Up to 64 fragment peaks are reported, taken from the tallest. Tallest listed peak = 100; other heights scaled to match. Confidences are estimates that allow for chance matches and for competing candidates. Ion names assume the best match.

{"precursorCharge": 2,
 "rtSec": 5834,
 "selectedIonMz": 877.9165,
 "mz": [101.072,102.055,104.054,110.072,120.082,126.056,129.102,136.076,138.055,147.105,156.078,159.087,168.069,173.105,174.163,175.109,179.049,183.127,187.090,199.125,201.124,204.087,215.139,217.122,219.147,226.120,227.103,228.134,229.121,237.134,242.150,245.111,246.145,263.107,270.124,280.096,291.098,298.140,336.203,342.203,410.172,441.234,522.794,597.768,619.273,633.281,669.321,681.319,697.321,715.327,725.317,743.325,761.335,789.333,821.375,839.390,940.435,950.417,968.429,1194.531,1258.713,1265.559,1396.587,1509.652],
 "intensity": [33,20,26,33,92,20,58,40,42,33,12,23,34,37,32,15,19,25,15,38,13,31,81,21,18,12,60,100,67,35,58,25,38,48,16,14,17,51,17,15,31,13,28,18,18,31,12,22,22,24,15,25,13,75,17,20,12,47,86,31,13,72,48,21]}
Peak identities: 246.15 -> y2, 237.13 -> b2, 336.20 -> b3, 681.32 -> b6, 839.39 -> b8, 968.43 -> b9, 1194.53 -> b11, 597.77 -> b11 2+, 1265.56 -> b12, 633.28 -> b12 2+, 1396.59 -> b13, 228.13 -> y2-H2O, 229.12 -> y2-NH3, 342.20 -> y3-NH3, 821.38 -> b8-H2O, 950.42 -> b9-H2O, 940.44 -> a9, 298.14 -> internal PEA, 101.07 -> imm(Q), 102.06 -> imm(E), 104.05 -> imm(M), 110.07 -> imm(H)
Peptide call: VHVSEEGTEPEAMLQV [0.99]
Mods: none
Formula: C74H119N19O28S
Calculated mass: 1753.8193 Da
Share of listed intensity explained: 40%
Cleavages seen: 9 of 15
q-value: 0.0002
Protein: Gelsolin (GSN, P06396)
Taxon: Homo sapiens
Termini: one end was not made by the enzyme

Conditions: The biological source of the sample is Homo sapiens. Conditions of this sample: material: saliva. The sample was digested using trypsin. These spectra were measured on Q Exactive.